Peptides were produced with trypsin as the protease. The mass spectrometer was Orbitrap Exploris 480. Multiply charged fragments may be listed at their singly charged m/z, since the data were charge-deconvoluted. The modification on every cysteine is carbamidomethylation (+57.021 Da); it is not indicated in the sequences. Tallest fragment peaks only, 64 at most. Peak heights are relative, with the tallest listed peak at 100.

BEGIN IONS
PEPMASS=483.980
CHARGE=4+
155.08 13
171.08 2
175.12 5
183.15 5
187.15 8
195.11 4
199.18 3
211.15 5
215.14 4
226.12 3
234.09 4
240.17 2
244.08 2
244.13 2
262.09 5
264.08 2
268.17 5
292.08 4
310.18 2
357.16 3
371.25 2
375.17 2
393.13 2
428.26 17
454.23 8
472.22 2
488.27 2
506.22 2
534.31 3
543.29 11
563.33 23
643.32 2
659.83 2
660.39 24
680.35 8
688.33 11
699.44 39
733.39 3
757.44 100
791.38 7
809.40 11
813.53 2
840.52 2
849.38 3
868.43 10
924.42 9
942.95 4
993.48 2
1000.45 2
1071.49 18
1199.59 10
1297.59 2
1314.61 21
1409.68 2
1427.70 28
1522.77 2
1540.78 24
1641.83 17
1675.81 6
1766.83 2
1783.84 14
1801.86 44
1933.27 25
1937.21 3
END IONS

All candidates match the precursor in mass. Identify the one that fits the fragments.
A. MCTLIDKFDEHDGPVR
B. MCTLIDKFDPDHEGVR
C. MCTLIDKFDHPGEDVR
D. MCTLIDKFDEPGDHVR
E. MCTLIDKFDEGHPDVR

Option A. b and y ions with a match: 16 for A, 12 for B, 13 for C, 13 for D and 14 for E.

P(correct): 0.99
Fragment assignments:
155.08 → internal GP
175.12 → y1+
187.15 → internal TL-CO
215.14 → internal TL
234.09 → internal CT-CO
244.08 → internal CT-H2O
244.13 → internal DK
262.09 → internal CT
264.08 → a2+
292.08 → b2+
357.16 → internal CTL-H2O
371.25 → y3+
375.17 → internal CTL
393.13 → b3+
428.26 → y4+
543.29 → y5+
680.35 → y6+
791.38 → y7-H2O+
809.40 → y7+
924.42 → y8+
1071.49 → y9+
1199.59 → y10+
1297.59 → y11-NH3+
1314.61 → y11+
1409.68 → y12-H2O+
1427.70 → y12+
1522.77 → y13-H2O+
1540.78 → y13+
1641.83 → y14+
1783.84 → y15-H2O+
1801.86 → y15+